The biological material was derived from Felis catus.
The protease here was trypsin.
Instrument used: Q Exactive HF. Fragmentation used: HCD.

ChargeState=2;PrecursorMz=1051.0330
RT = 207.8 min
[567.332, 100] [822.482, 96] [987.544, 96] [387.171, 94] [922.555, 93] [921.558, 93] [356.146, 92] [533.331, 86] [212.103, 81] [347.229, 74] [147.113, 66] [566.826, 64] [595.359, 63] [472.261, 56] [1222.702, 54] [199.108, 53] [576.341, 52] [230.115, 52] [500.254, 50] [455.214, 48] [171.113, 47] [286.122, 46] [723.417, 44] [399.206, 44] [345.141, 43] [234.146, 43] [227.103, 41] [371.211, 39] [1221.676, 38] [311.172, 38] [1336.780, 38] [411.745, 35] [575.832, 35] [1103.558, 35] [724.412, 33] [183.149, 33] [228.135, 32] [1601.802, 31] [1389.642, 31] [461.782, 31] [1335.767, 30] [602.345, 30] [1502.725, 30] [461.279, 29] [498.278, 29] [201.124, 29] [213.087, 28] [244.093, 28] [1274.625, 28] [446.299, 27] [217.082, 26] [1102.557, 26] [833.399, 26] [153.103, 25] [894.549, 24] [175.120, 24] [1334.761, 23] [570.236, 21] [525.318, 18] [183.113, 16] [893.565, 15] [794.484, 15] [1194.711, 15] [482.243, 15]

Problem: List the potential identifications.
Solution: TPMGIVLDALEQQEENVSK
Probability: 0.99

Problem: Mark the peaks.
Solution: b(4) 387.171 | y(1) 147.113 | a(5) 472.261 | b(2) 199.108 | b(5) 500.254 | a(2) 171.113 | y(2) 234.146 | y(14) 1601.802 | y(12) 1389.642 | y(13) 1502.725 | y(11) 1274.625 | y(7) 833.399 | b(5)-H2O 482.243

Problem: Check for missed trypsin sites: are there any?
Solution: Zero.

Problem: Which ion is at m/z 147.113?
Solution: The ion at m/z 147.113 is y(1), corresponding to the last residue (K), charge 1+.